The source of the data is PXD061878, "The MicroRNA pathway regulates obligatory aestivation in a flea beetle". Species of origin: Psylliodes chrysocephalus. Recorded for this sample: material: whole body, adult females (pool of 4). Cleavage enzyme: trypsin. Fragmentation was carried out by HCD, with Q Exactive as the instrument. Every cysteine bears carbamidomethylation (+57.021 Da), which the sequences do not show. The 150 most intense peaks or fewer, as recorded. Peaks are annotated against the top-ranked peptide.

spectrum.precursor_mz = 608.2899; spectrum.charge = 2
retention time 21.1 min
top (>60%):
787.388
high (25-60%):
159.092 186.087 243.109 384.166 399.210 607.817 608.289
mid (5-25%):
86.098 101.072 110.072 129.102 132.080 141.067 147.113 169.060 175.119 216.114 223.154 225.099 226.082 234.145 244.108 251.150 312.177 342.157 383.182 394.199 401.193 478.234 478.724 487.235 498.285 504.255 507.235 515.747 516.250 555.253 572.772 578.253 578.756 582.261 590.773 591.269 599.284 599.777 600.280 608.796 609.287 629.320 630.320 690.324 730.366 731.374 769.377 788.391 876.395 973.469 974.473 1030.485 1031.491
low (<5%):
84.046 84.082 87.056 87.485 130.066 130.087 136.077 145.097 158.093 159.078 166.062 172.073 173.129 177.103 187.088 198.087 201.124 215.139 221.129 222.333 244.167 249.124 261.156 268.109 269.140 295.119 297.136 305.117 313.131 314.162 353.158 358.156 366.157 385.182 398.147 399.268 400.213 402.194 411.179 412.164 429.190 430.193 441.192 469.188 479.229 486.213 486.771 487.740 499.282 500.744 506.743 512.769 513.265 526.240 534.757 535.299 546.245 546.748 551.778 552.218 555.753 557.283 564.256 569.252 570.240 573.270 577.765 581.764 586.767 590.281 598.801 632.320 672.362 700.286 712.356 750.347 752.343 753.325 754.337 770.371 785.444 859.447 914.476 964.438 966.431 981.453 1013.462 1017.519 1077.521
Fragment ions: 87.06 immonium N, 110.07 immonium H, 141.07 int. GT-H2O, 158.09 a2, 159.08 int. GT, 159.09 immonium W, 169.06 b2-NH3, 172.07 int. NG, 175.12 y1, 186.09 b2, 187.09 b2+i, 216.11 int. GW-CO, 225.10 b3-H2O, 226.08 b3-NH3, 243.11 b3, 244.11 int. GW, 312.18 y2, 394.20 y7²⁺, 399.21 y3, 400.21 y3+i, 401.19 a4, 402.19 a4+i, 411.18 b4-H2O, 412.16 b4-NH3, 429.19 b4, 430.19 b4+i, 469.19 b5-NH3, 478.23 y8-H2O²⁺, 478.72 y8-NH3²⁺, 479.23 y8-NH3²⁺+i, 486.21 b5, 487.24 y8²⁺, 487.74 y8²⁺+i, 498.29 y4, 506.74 y9-H2O²⁺, 507.24 y9-NH3²⁺, 515.75 y9²⁺, 516.25 y9²⁺+i, 564.26 y10-NH3²⁺, 569.25 b6-H2O, 570.24 b6-NH3, 572.77 y10²⁺, 573.27 y10²⁺+i, 599.28 precursor-H2O²⁺, 599.78 precursor-NH3²⁺, 600.28 precursor-NH3²⁺+i, 608.29 precursor²⁺, 608.80 precursor²⁺+i, 629.32 y5, 630.32 y5+i, 700.29 b7-H2O, 712.36 y6-H2O, 730.37 y6, 731.37 y6+i, 769.38 y7-H2O, 787.39 y7, 788.39 y7+i, 973.47 y8, 974.47 y8+i, 1013.46 y9-NH3, 1030.49 y9, 1031.49 y9+i
Interpretation: ANGWGTMVSHR - 99%
Elemental formula: C51H78N18O15S | Monoisotopic mass: 1214.5615 Da | Precursor error: +3.1 ppm | Intensity explained: 64% | Backbone bonds with an ion: 10 of 10 | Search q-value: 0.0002 | Source protein: Enolase (PSYICH_LOCUS12029, A0A9P0GK15) | Protein positions: 429-439 | Organism: Psylliodes chrysocephalus | Measured neutral mass: 1214.565 Da